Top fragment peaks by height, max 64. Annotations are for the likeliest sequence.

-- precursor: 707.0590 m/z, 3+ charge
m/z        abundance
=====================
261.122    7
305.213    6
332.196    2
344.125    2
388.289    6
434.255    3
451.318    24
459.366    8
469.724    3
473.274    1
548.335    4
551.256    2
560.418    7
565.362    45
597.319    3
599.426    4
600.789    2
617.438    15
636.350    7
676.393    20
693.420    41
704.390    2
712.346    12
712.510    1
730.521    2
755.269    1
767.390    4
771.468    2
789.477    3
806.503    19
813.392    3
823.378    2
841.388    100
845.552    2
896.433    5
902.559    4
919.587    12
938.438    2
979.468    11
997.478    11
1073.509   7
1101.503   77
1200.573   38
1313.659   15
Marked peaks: internal-PY 261.12 | cleaved tag 305.21 | b1 434.26 | y1 451.32 | internal-PYVL 473.27 | y2-NH3 548.34 | y2 565.36 | b2 597.32 | y3-NH3 676.39 | y3 693.42 | b3 712.35 | y4-NH3 789.48 | y4 806.50 | a4 813.39 | b4-H2O 823.38 | b4 841.39 | y5-NH3 902.56 | y5 919.59 | b5 938.44 | a6 1073.51 | b6 1101.50 | b7 1200.57 | b8 1313.66
Assignment: [TMTpro]-EYDEPYVLLQNK[TMTpro] [confident, 99%]
Formula: C85[13C]14H153N17[15N]4O29
Calculated mass: 2118.1494 Da
Bond coverage: 11 of 11
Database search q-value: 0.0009
Organism: Homo sapiens
Measured neutral mass: 2118.155 Da

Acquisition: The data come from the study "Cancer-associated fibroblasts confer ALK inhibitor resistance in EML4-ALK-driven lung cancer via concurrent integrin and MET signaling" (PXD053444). Species of origin: Homo sapiens. Urea lysis, reduction/alkylation, Lys-C digestion, TMTpro 16-plex labelling, pooling, high-pH reversed-phase fractionation into 24 concatenated fractions; nanoLC C18 120-min gradient, Q Exactive HF-X, top-20 DDA. Sample details: run type: fraction series; extract: whole proteome (no phospho-enrichment); tmt channels: vehicle (DMSO) or ALK inhibitor (AL1), monoculture or coculture with fibroblasts, 4 replicates each; fraction: 12.